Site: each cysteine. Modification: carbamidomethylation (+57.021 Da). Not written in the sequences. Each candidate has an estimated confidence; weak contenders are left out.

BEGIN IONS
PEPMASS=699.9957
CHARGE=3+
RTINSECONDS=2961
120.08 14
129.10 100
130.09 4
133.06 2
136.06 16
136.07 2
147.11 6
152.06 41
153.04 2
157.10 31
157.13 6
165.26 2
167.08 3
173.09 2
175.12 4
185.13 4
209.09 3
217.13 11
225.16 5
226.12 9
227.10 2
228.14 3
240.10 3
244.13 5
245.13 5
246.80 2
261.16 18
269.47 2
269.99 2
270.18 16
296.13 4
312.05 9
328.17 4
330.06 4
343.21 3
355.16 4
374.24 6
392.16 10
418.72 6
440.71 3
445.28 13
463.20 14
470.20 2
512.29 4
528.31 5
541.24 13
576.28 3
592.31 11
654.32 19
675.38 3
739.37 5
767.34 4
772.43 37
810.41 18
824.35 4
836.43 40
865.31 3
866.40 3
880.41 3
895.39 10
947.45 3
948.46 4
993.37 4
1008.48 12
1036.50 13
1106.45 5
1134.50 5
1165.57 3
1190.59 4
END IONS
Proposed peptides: {"GVLADRES(ph)PEQPFM(ox)ALNK": "99%"}
Modified residues: phosphorylation on S8 and oxidation on M14 | Monoisotopic mass: 2096.9602 Da | Intensity explained: 65% | Cleavages seen: 9 of 17 | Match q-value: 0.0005 | Species: Mus musculus | Observed mass: 2096.965 Da | Order not fixed by the main ion series: G1-V2, A4-S8, P9-Q11, P12-F13
Fragment annotation: a(2)+ 129.10, y(7)+ 836.43, y(7)-CH4SO+ 772.43, b(2)+ 157.10, b(8)-H3PO4+ 810.41, y(2)+ 261.16, b(3)+ 270.18, Imm-F 120.08, int. PFM(ox)A 463.20, b(10)-H3PO4+ 1036.50, y(4)+ 445.28, int. PF-CO 217.13, y(5)+ 592.31, int. PFM(ox) 392.16, int. QP 226.12, y(3)+ 374.24, int. LA-CO 157.13, y(7)++ 418.72, y(1)+ 147.11, int. PF 245.13, y(5)-CH4SO+ 528.31, y(2)-NH3+ 244.13, int. LA 185.13, y(10)+ 1190.59, int. PEQ 355.16, y(1)-NH3+ 130.09, int. PFM(ox)AL 576.28, int. LN 228.14, y(6)-CH4SO+ 675.38, int. PE-H2O 209.09, int. PE 227.10

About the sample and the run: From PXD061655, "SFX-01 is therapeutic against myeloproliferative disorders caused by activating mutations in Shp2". Sample source (organism): Mus musculus. CD11b+ bone marrow cells lysed in 8 M urea with phosphatase inhibitors; 110 µg protein trypsin-digested; desalting and TiO2 phosphopeptide enrichment on AssayMAP Bravo; nanoLC (60 min gradient) on Q Exactive Plus, data-dependent top15. Conditions of this sample: material: CD11b+ myeloid bone marrow cells; genotype: Ptpn11 D61G heterozygous; time: 2 h; medium: serum-free medium; extract: TiO2-enriched phosphopeptides. Protein cleavage by trypsin.